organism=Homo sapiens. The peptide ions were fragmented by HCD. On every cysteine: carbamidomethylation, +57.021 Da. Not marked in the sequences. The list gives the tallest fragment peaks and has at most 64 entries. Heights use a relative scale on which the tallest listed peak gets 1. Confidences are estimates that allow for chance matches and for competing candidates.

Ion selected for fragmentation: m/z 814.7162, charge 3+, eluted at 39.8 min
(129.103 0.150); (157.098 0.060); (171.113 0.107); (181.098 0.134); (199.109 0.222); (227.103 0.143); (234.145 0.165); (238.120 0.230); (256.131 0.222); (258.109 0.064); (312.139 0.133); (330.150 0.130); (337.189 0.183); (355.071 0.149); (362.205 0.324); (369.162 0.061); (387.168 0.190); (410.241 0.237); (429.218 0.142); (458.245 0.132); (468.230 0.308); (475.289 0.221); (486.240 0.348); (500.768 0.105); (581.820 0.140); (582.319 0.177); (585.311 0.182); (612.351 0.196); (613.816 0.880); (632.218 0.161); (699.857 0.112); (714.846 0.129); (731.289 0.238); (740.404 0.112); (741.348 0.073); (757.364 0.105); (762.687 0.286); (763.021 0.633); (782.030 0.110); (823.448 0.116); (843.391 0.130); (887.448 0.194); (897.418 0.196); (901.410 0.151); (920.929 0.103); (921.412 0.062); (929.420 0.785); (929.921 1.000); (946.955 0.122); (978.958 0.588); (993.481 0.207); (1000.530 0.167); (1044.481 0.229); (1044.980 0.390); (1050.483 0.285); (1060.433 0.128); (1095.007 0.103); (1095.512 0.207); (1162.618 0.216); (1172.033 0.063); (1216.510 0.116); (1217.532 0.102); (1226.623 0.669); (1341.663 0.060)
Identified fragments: y2 +SK (234.145) | y4 +GA (362.205) | y5 +L (475.289) | y6 +H (612.351) | y7 +Q (740.404) | y8 +M(ox) (887.448) | y9 +L (1000.530) | y9^2 (500.768) | y11 +PE (1226.623) | y11^2 (613.816) | y12 +D (1341.663) | y13^2 +S (714.846) | y15^2 +EQ (843.391) | y17^2 +GD (929.420) | y18^2 +V (978.958) | y19^2 +M (1044.481) | y20^2 +T (1095.007) | y21^3 +P (762.687) | y22^2 +G (1172.033) | b2 +VG (157.098) | b5 +PTM (486.240) | b6 +V (585.311) | b8 +GD (757.364) | b12 (1216.510) | y8-CH4SO (823.448) | y11-CH4SO^2 (581.820) | y17-CH4SO^2 (897.418) | y18-CH4SO^2 (946.955) | b4-H2O (337.189) | b5-H2O (468.230) | a2 (129.103) | a5 (458.245) | int(LG) (171.113) | int(PT-H2O) (181.098) | int(PT) (199.109) | int(PE) (227.103) | int(GPT-H2O) (238.120) | int(GPT) (256.131) | int(EQ) (258.109) | int(PTM-H2O) (312.139) | int(PTM) (330.150) | int(PTMV) (429.218) | y11-CH4SO^2 iso1 (582.319) | y21^3 iso1 (763.021) | y17^2 iso1 (929.921) | y19^2 iso1 (1044.980) | y20^2 iso1 (1095.512)
Suggested sequence: VGPTMVGDEQSDPELM(ox)QHLGASK - 99%
Chemical formula: C101H164N28O38S2
Precursor error: +2.7 ppm
Share of listed intensity explained: 82%
Cleavages seen: 17 of 22
Protein: GTP cyclohydrolase 1 feedback regulatory protein (GCHFR, P30047)
Organism: Homo sapiens
Neutral mass: 2441.127 Da